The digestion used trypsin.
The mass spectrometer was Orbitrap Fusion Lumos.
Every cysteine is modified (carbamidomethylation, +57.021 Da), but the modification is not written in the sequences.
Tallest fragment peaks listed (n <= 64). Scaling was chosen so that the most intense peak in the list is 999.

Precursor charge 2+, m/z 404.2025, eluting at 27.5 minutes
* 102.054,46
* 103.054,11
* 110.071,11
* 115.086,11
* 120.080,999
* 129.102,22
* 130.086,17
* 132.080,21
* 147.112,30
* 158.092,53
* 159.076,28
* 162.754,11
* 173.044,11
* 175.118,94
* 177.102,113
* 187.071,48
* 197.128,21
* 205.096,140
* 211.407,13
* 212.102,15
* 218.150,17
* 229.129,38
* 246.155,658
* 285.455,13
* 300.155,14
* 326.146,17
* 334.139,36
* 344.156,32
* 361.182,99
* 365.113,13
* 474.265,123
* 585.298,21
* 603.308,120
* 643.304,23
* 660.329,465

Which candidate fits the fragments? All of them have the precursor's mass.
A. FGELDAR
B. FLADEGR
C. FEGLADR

Selected: A, FGELDAR. Matched b and y ions stand at 8 for A, 3 for B and 5 for C.

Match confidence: near certain, 99%
Identified fragments: imm E at 102.054 | imm F at 120.080 | y1-NH3 at 158.092 | internal GE-CO at 159.076 | y1 at 175.118 | a2 at 177.102 | internal GE at 187.071 | b2 at 205.096 | y2-NH3 at 229.129 | y2 at 246.155 | internal GEL at 300.155 | b3 at 334.139 | y3-NH3 at 344.156 | y3 at 361.182 | y4 at 474.265 | y5-H2O at 585.298 | y5 at 603.308 | y6-NH3 at 643.304 | y6 at 660.329